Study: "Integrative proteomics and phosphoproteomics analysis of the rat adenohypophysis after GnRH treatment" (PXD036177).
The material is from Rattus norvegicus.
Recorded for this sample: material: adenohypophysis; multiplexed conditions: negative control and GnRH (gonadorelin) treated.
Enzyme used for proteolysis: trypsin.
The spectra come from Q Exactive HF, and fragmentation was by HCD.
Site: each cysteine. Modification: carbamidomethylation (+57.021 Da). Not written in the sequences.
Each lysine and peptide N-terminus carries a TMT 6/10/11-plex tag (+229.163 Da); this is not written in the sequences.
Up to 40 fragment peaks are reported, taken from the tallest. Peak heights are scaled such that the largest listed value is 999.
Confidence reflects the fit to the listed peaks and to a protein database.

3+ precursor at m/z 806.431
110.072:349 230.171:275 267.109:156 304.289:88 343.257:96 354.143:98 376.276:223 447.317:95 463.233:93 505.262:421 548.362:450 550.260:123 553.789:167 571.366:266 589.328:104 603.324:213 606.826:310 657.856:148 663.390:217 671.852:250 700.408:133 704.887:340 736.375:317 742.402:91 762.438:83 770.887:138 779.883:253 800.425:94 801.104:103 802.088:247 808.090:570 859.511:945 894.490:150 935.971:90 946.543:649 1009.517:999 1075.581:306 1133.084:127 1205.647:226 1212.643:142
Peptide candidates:
1. LLDEGHDPVHESPVDTAK: 0.99
Modifications: only the fixed ones; Elemental formula: C100[13C]8H171N25[15N]2O35; Share of listed intensity explained: 84%; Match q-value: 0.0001; Measured neutral mass: 2416.271 Da; Stretches of unproven order: L2-D3, G5-H6, P13-V14
Assigned peaks:
- imm H, 110.072
- cleaved tag, 230.171
- internal HE, 267.109
- b1, 343.257
- internal HES, 354.143
- y1, 376.276
- y2, 447.317
- internal PVHE, 463.233
- b7^2, 505.262
- y3, 548.362
- internal PVHES, 550.260
- b8^2, 553.789
- b3, 571.366
- b9^2, 603.324
- y9^2, 606.826
- y4, 663.390
- b10^2, 671.852
- b4, 700.408
- y11^2, 704.887
- b11^2, 736.375
- b12-H2O^2, 770.887
- b12^2, 779.883
- parent-H2O^3, 800.425
- y6, 859.511
- b6, 894.490
- y7, 946.543
- b7, 1009.517
- y8, 1075.581
- b9, 1205.647
- y9, 1212.643